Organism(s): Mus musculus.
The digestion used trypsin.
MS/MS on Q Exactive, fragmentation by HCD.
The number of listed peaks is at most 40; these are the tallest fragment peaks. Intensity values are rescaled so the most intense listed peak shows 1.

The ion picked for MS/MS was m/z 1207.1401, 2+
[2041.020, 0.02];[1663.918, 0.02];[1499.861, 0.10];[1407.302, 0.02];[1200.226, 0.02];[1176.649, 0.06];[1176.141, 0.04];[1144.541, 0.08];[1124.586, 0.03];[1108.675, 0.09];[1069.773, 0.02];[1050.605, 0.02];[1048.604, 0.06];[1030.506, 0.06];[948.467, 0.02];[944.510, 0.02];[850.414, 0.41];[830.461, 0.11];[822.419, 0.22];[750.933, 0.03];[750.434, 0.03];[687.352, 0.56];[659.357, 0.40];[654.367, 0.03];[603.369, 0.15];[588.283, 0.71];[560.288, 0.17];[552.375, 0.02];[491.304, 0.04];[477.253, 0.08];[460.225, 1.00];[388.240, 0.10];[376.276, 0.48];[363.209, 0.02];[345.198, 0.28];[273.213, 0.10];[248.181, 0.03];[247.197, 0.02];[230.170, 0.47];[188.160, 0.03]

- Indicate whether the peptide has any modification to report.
  Modified: yes (a TMT 6/10/11-plex tag on the N-terminus, oxidation on M7, a TMT 6/10/11-plex tag on K11 and a TMT 6/10/11-plex tag on K14).

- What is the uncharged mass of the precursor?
  M = (m/z − 1.00728) × 2 = 2412.266 Da.

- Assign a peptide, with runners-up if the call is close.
  [TMT6plex]-DDQVYPM[Oxidation]NPPK[TMT6plex]YDK[TMT6plex] (99%)

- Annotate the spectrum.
  230.170 = whole tag, 345.198 = b1, 376.276 = y1, 460.225 = b2, 491.304 = y2, 552.375 = internal PPK[TMT6plex], 560.288 = a3, 588.283 = b3, 654.367 = y3, 659.357 = a4, 687.352 = b4, 822.419 = a5, 830.461 = internal PPK[TMT6plex]YD, 850.414 = b5, 1030.506 = b7-CH4SO, 1108.675 = y5, 1144.541 = b8-CH4SO, 1499.861 = y9-CH4SO